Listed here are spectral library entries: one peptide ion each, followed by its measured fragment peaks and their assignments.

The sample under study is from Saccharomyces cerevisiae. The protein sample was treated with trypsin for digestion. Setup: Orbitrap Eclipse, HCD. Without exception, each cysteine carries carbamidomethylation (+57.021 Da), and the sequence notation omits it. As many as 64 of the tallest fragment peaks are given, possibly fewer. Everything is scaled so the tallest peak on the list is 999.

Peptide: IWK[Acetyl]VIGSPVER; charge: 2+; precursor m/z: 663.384
[120.081] 104
[126.091] 999 = K(ac)-17 immonium
[129.102] 54
[136.076] 196
[141.102] 179
[143.118] 76 = K(ac) immonium
[159.092] 113 = W immonium
[175.119] 266 = y1
[181.563] 268
[181.573] 62
[183.150] 57
[185.165] 63
[187.087] 63
[187.108] 92
[201.124] 70 = int(VE-28)
[211.145] 56
[215.103] 61
[229.119] 75 = int(VE)
[242.151] 111
[242.187] 181 = int(K[Acetyl]V-28)
[252.135] 61
[270.182] 156 = int(K[Acetyl]V)
[272.176] 159 = a2
[300.172] 135 = b2
[310.177] 63
[317.199] 84
[328.188] 80
[341.219] 141
[357.193] 99 = int(WK[Acetyl])
[375.203] 65
[393.225] 56
[412.257] 70
[456.261] 100 = int(WK[Acetyl]V)
[470.277] 507 = b3
[491.228] 54
[500.285] 97 = y4
[503.721] 71
[504.222] 77
[540.296] 70
[569.345] 109 = b4
[587.315] 92 = y5
[591.265] 227
[598.329] 59 = y10-17^2+
[609.274] 176
[627.286] 115
[644.337] 550 = y6
[645.294] 55
[655.322] 102
[699.454] 89
[730.387] 208
[757.422] 733 = y7
[782.405] 62
[795.436] 61
[845.408] 59
[856.490] 855 = y8
[881.409] 58
[887.985] 72
[888.486] 85
[942.438] 71
[952.514] 95
[969.536] 112
[1026.596] 608 = y9
[1032.431] 97
[1130.495] 66
Assignment confidence: very strong, 99%

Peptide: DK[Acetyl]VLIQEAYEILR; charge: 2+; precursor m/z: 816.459
[136.076] 94 = Y immonium
[141.103] 33
[159.092] 46
[171.113] 39
[175.119] 205 = y1
[181.562] 241
[181.572] 128
[183.150] 43
[199.108] 114
[199.180] 38
[211.145] 38
[213.161] 44 = int(VL)
[227.104] 63
[228.135] 57
[240.135] 121
[242.150] 53 = int(IQ)
[269.113] 58 = b2-17
[270.182] 48 = int(K[Acetyl]V)
[286.141] 999 = b2
[288.204] 57 = y2
[294.952] 240
[298.176] 77
[311.209] 37
[339.202] 72
[355.161] 85
[357.213] 53 = a3
[367.197] 56 = b3-18
[385.209] 792 = b3
[401.288] 43 = y3
[411.260] 55
[438.272] 33
[498.293] 219 = b4
[530.331] 58 = y4
[611.378] 50 = b5
[648.786] 44
[655.810] 52
[670.813] 93
[693.394] 96 = y5
[710.397] 57
[721.396] 36
[722.409] 31 = b6-17
[764.429] 162 = y6
[884.467] 42
[893.472] 230 = y7
[979.490] 30
[1003.519] 50 = y8-18
[1004.510] 91 = y8-17
[1021.532] 742 = y8
[1031.525] 44
[1033.046] 30
[1056.509] 30
[1057.518] 72
[1069.602] 49
[1134.615] 579 = y9
[1138.520] 40
[1184.101] 31
[1203.581] 45
[1214.099] 48
[1230.671] 33 = y10-17
[1247.701] 651 = y10
[1346.769] 271 = y11
[1366.646] 42
[1367.661] 50
[1453.506] 30
Assignment confidence: strong, 95%